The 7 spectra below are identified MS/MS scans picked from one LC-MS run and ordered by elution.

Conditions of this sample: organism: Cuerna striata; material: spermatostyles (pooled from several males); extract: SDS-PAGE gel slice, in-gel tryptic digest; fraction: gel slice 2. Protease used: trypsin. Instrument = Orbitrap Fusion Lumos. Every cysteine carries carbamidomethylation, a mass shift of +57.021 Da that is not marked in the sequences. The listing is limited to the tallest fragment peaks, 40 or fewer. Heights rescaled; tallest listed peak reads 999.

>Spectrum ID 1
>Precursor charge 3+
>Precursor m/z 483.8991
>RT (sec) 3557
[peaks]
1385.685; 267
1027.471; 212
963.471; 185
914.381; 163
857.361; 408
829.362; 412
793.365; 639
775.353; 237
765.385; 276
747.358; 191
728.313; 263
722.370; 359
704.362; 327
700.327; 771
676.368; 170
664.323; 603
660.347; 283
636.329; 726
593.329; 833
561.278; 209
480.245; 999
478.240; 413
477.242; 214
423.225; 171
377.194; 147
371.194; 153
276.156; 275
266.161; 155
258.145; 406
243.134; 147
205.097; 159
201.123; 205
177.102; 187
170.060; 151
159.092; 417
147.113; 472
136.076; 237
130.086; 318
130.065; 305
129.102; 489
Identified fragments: y4 = 480.245, y5 = 593.329, a5 = 700.327, b6-CH4SO = 793.365, b5-CH4SO = 664.323, y1-H2O = 129.102, y1 = 147.113, imm(W) = 159.092, b4-CH4SO = 478.240, a6 = 829.362, b6 = 857.361, y2-H2O = 258.145, y6 = 722.370, y6-H2O = 704.362, y1-NH3 = 130.086, y2 = 276.156, b5 = 728.313, b8 = 1027.471, internal GF-CO = 177.102, b8-CH4SO = 963.471, y3 = 423.225, internal GF = 205.097, b2 = 266.161, b3-H2O = 377.194, internal EI = 243.134
Putative peptide: HKEM[Oxidation]WEIGFEK, 0.98

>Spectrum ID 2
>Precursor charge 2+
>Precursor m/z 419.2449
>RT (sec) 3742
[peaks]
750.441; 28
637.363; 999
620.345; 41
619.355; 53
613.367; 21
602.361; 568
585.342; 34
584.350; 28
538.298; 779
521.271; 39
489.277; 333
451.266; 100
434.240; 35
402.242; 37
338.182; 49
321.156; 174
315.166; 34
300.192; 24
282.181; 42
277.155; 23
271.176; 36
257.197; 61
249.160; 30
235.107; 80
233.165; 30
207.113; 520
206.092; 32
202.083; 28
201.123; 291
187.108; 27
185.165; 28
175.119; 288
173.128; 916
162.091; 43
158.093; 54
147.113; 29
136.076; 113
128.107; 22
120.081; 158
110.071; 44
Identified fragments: y5 = 637.363, a2 = 173.128, y4 = 538.298, b2 = 201.123, y1 = 175.119, y2-NH3 = 321.156, imm(Y) = 136.076, y3 = 451.266, y1-NH3 = 158.093, y5-H2O = 619.355, y2 = 338.182, b3-H2O = 282.181, y5-NH3 = 620.345, y4-NH3 = 521.271, y3-NH3 = 434.240, internal LY-CO = 249.160, internal VS = 187.108, b3 = 300.192, internal LY = 277.155
Putative peptide: SLVSLYR, 0.99

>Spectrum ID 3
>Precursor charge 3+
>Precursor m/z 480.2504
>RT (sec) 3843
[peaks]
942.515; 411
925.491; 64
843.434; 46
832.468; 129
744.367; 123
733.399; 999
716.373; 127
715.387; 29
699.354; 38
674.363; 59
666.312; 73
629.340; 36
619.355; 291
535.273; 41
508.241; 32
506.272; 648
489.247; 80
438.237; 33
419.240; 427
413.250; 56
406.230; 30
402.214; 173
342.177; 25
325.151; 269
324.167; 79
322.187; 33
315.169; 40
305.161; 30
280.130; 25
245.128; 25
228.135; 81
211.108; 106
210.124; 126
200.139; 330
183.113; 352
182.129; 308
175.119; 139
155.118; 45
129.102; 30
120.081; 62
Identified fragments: y2-H2O = 200.139, y6-NH3^2+ = 325.151, y6 = 666.312, imm(F) = 120.081, b8 = 674.363, b5 = 413.250, y5 = 535.273, y4 = 406.230, y1-H2O = 129.102
Putative peptide: KGGGLFGGVMESTAK, 0.90
Probably mixed in: QVNLSPFR/2 at m/z 480.77, with y1 = 175.119, b2 = 228.135, y2 = 322.187, b3 = 342.177, y3 = 419.240, y4 = 506.272, y5 = 619.355, y6 = 733.399, y7 = 832.468

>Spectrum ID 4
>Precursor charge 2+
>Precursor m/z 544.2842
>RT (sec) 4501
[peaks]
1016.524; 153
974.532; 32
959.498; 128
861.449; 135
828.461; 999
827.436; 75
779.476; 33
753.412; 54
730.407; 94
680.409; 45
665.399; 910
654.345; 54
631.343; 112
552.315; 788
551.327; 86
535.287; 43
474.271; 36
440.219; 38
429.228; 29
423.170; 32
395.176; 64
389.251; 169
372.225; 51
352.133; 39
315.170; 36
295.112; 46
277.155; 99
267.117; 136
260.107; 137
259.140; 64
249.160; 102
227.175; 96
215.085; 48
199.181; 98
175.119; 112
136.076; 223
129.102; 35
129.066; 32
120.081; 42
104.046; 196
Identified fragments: y6 = 828.461, y5 = 665.399, y4 = 552.315, imm(Y) = 136.076, y3 = 389.251, y8 = 1016.524, b3 = 260.107, internal MY-CO = 267.117, y7 = 959.498, y1 = 175.119, internal YL-CO = 249.160, internal YL = 277.155, y2-NH3 = 259.140, a4 = 395.176, y3-NH3 = 372.225, internal MY = 295.112, internal GMY = 352.133, internal YLY = 440.219, b4 = 423.170, b2 = 129.066
Putative peptide: AGMYLYLTR, 0.99

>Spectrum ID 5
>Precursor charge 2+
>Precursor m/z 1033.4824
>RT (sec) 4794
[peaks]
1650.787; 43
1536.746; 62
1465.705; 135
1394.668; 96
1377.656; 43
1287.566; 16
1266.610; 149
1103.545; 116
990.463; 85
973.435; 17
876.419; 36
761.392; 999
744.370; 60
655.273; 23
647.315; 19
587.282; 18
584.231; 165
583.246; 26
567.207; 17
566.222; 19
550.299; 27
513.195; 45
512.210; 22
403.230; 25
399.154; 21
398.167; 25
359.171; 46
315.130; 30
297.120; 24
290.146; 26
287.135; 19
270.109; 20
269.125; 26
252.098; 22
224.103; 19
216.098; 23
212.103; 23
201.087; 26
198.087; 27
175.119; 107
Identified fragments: y6 = 761.392, b6-NH3 = 584.231, y10 = 1266.610, y12 = 1465.705, y9 = 1103.545, y1 = 175.119, y11 = 1394.668, y8 = 990.463, y13 = 1536.746, y6-NH3 = 744.370, internal PNF = 359.171, b5-NH3 = 513.195, y14 = 1650.787, y7 = 876.419, internal AEN = 315.130, b2-H2O = 198.087, y4 = 550.299, b6-H2O = 583.246, internal AE = 201.087, b3-H2O = 269.125, y2 = 290.146, y3 = 403.230, b4-H2O = 398.167, internal AEN-H2O = 297.120, internal PN = 212.103, b2 = 216.098, b7-NH3 = 655.273, b5-H2O = 512.210, b4-NH3 = 399.154, b3-NH3 = 270.109, y5-NH3 = 647.315, b3 = 287.135, internal PNFID = 587.282, y8-NH3 = 973.435, b12-H2O = 1287.566
Putative peptide: QSAENAAQYLNDPNFIDR, 0.99

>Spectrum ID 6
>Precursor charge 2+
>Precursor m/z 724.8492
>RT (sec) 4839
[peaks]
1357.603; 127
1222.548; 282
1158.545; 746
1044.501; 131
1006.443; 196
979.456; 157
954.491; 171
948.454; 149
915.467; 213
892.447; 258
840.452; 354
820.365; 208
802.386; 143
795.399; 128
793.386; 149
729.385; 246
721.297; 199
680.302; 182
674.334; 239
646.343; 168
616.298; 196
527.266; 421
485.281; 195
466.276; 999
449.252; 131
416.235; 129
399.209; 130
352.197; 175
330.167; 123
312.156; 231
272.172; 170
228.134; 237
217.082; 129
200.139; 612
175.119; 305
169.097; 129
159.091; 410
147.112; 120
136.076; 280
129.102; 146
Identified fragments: imm(W) = 159.091, b3-H2O = 312.156, y7 = 820.365, y6 = 721.297, y8 = 1006.443, y1-H2O = 129.102, b2 = 217.082, b3 = 330.167, y1 = 147.112
Putative peptide: DTLLWVSNEDEK, 0.99

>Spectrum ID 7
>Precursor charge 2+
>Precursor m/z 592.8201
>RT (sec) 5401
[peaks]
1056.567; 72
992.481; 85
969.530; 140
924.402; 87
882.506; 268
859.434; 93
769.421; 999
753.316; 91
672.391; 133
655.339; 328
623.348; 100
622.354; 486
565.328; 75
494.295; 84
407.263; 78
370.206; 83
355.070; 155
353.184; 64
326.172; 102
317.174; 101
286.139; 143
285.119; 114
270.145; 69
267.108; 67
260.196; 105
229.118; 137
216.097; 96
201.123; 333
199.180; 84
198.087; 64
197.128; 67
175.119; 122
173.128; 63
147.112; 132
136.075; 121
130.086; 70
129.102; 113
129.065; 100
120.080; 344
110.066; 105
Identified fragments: y7 = 769.421, y6 = 622.354, imm(F) = 120.080, internal SL = 201.123, y8 = 882.506, y9 = 969.530, y1 = 147.112, b4-H2O = 285.119, y1-H2O = 129.102, y2 = 260.196, b2 = 129.065, b3 = 216.097, y4 = 494.295, y3 = 407.263, y5 = 565.328, y10 = 1056.567, y1-NH3 = 130.086, b3-H2O = 198.087, internal SL-CO = 173.128
Putative peptide: AGSSLFGASFLK, 0.99